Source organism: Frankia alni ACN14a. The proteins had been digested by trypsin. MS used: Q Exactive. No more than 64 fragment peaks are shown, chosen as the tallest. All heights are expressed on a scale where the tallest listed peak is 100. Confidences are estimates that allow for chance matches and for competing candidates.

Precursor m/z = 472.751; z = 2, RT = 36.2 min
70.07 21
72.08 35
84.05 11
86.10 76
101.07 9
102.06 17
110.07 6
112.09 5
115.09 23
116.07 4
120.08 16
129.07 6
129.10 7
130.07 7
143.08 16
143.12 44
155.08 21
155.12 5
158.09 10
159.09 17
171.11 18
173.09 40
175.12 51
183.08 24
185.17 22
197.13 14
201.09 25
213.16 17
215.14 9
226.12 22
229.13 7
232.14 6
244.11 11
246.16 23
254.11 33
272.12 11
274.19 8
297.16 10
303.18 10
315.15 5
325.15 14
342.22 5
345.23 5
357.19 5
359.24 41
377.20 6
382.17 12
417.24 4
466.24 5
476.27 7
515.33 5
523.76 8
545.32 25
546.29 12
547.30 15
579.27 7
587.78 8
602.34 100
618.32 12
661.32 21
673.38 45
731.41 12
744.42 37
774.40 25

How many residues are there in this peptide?
The peptide is 9 residues long.

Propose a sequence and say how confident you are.
EAAAGWLAR
Assignment confidence: high, 99%

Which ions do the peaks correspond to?
84.05 (E-H2O immonium), 86.10 (L/I immonium), 101.07 (internal AG-CO), 102.06 (a(1)), 112.09 (R-NH3 immonium), 115.09 (internal AA-CO), 129.07 (internal AG), 143.08 (internal AA), 158.09 (y(1)-NH3), 159.09 (W immonium), 173.09 (a(2)), 175.12 (y(1)), 183.08 (b(2)-H2O), 201.09 (b(2)), 229.13 (y(2)-NH3), 244.11 (internal GW), 246.16 (y(2)), 254.11 (b(3)-H2O), 272.12 (b(3)), 315.15 (internal AGW), 325.15 (b(4)-H2O), 342.22 (y(3)-NH3), 357.19 (internal GWL), 359.24 (y(3)), 382.17 (b(5)-H2O), 545.32 (y(4)), 602.34 (y(5)), 673.38 (y(6)), 744.42 (y(7))

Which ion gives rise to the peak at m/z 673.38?
The ion at m/z 673.38 is y(6), corresponding to the last 6 residues (AGWLAR), charge 1+.